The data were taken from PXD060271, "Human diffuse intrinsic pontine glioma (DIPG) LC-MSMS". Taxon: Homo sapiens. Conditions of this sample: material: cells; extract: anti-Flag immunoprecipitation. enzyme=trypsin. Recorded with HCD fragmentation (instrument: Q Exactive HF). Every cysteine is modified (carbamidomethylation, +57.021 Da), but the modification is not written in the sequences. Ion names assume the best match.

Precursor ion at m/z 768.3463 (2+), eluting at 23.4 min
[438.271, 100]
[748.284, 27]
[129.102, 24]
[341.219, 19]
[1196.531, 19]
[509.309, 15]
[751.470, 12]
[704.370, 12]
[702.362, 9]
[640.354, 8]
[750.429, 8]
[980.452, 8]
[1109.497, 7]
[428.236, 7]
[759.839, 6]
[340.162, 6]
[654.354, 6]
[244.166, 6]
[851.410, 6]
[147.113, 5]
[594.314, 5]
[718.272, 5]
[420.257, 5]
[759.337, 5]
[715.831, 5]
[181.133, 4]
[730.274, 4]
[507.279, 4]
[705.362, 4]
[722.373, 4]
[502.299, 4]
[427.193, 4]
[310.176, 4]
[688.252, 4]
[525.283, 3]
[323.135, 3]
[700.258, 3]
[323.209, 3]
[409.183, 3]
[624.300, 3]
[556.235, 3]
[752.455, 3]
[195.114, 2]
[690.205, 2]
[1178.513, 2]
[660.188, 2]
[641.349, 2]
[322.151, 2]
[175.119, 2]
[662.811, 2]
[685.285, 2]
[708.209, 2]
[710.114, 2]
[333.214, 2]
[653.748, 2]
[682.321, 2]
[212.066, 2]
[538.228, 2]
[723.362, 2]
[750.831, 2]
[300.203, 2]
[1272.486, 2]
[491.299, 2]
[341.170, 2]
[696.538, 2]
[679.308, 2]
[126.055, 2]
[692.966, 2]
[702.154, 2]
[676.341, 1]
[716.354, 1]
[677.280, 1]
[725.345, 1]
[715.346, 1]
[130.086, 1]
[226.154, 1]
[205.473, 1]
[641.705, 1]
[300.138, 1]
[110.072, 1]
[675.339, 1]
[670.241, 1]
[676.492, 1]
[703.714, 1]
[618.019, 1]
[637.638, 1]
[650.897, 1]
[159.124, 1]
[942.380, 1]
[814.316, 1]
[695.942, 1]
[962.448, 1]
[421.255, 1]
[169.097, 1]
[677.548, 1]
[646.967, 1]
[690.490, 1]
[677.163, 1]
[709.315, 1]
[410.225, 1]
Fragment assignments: 147.11 is y1+, 333.21 is y3+, 507.28 is y5+, 594.31 is y6+, 722.37 is y7+, 851.41 is y8+, 980.45 is y9+, 1109.50 is y10+, 1196.53 is y11+, 662.81 is y12++, 212.07 is b2+, 340.16 is b3+, 427.19 is b4+, 556.24 is b5+, 685.29 is b6+, 814.32 is b7+, 942.38 is b8+, 129.10 is y1-H2O+, 130.09 is y1-NH3+, 962.45 is y9-H2O+, 1178.51 is y11-H2O+, 322.15 is b3-H2O+, 323.14 is b3-NH3+, 409.18 is b4-H2O+, 538.23 is b5-H2O+, 1272.49 is b12-H2O+, 759.34 is precursor-H2O++, 759.84 is precursor-NH3++
ID: ND[Dehydrated]KSEEEQSSSSVK - 90%
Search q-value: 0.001 | Source protein: Heterogeneous nuclear ribonucleoproteins C1/C2 (HNRNPC, P07910) | Species: Homo sapiens | Precursor neutral mass: 1534.678 Da | Order taken from the database: N1-D2, S12-V13